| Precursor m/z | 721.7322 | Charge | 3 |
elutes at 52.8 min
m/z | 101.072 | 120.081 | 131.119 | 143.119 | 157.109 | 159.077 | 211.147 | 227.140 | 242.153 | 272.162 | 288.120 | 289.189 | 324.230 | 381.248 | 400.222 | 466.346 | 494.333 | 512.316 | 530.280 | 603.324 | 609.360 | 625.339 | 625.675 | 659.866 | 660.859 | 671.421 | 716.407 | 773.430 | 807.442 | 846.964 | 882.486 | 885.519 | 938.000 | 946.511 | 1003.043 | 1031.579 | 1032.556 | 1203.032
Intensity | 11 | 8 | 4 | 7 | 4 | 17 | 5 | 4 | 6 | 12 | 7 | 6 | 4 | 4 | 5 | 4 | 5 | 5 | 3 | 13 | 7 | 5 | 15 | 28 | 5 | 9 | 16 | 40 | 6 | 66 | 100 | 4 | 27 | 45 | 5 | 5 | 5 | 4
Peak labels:
y11++	603.324
y12++	659.866
y13++	716.407
y14++	773.430
y15++	846.964
y16++	882.486
y17++	946.511
y18++	1003.043
y19++	1031.579
b2	159.077
b3	272.162
b4	400.222
y1-H2O	157.109
y17-NH3++	938.000
int(LQ)	242.153
imm Q	101.072
imm F	120.081
Best match: TGLQAFNILEQVLAGGYRGR
Assignment confidence: 90%
PTMs: none
Molecular formula: C96H155N29O28
Matched intensity: 78%
Bonds covered: 9 of 19
From protein: Acetyltransferase (SAMN02745219_00380, A0A1M6BBU5)
Measured neutral mass: 2162.175 Da
Residues whose order the peaks leave open: E10-R20

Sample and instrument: This sample is of Desulfofundulus sp. TPOSR origin. The sample: strain: TPOSR (DSM 110707); genome: GCF_011393055.1; material: cells; treatment: lactate (20 mM) as electron donor; time: mid-exponential phase. Enzymatic digestion was performed using trypsin. Peptides were fragmented with HCD and the spectra were recorded on Orbitrap Exploris 480.